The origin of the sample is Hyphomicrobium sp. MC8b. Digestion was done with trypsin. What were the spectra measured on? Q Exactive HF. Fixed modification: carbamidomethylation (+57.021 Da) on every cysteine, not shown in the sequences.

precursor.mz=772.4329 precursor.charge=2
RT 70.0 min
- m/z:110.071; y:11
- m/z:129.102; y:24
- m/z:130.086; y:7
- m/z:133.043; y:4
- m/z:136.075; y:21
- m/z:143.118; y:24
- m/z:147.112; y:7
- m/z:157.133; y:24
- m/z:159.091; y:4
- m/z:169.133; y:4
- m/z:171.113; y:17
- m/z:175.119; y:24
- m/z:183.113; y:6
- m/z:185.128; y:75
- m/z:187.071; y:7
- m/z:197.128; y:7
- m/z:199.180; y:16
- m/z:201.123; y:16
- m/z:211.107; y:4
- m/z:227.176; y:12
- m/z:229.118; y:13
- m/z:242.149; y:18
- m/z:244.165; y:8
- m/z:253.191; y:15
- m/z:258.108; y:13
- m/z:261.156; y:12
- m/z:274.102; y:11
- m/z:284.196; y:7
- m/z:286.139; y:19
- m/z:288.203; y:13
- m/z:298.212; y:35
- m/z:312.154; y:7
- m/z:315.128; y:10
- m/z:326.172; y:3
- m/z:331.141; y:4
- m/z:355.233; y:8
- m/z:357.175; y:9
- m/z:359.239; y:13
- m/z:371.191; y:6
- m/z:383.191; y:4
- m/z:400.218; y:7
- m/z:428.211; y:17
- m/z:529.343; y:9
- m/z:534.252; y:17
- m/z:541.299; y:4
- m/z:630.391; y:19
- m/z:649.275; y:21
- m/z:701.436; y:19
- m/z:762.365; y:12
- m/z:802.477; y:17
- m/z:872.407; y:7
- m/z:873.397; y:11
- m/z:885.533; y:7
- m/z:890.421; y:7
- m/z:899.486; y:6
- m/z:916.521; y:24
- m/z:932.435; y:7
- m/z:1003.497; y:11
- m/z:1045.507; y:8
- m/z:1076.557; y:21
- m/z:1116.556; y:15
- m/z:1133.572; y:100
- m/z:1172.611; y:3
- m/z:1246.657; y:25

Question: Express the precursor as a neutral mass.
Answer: (m/z − 1.00728) × 2 = 1542.851 Da.

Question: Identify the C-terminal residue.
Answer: Arginine (R)

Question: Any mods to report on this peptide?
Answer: None.

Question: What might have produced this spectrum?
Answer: LALLGCNTATAVALR (prob. 0.99)

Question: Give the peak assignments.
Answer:
y(1)	175.119
y(2)	288.203
y(3)	359.239
y(5)	529.343
y(6)	630.391
y(7)	701.436
y(8)	802.477
y(9)	916.521
y(10)	1076.557
y(11)	1133.572
y(12)	1246.657
b(2)	185.128
b(3)	298.212
y(9)-NH3	899.486
y(11)-NH3	1116.556
a(2)	157.133
int(LL-CO)	199.180
int(LL)	227.176
int(AVA)	242.149
int(LLG)	284.196
int(LGC)	331.141
int(ALLG)	355.233
imm. C(cam)	133.043
Another precursor seems to contribute: GIDAALLQLDGTDNK (2+), giving y(1) 147.112, b(2) 171.113, y(2) 261.156, b(3) 286.139, b(4) 357.175, b(5) 428.211, y(5) 534.252, b(6) 541.299, y(6) 649.275, y(7) 762.365, y(8) 890.421, y(9) 1003.497